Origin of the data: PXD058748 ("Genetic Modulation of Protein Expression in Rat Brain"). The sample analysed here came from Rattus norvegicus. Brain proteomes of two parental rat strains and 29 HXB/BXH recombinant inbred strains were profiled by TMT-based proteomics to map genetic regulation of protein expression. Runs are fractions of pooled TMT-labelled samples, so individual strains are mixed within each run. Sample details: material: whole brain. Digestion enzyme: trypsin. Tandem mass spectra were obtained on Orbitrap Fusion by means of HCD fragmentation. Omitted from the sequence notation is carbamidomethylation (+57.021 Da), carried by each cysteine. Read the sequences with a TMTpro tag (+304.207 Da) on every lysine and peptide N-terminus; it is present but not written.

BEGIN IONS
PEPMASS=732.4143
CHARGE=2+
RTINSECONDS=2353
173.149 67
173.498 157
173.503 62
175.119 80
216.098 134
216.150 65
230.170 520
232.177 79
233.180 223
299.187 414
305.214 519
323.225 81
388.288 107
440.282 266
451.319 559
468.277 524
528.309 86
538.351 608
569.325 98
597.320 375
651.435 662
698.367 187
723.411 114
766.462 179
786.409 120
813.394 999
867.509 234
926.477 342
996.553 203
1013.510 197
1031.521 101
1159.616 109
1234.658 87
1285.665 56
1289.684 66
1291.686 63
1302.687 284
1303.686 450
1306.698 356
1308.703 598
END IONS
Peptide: YETDLSK - 99%
Chemical formula: C53[13C]14H108N10[15N]4O21
Theoretical neutral mass: 1462.8165 Da
Precursor mass error: -1.6 ppm
Share of listed intensity explained: 58%
Bonds covered: 6 of 6
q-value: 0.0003
Order not shown by the fragments: none
Matched peaks:
- 305.214: whole tag
- 440.282: a1
- 451.319: y1
- 468.277: b1
- 538.351: y2
- 569.325: a2
- 597.320: b2
- 651.435: y3
- 698.367: b3
- 723.411: precursor-H2O++
- 766.462: y4
- 813.394: b4
- 867.509: y5
- 926.477: b5
- 996.553: y6
- 1013.510: b6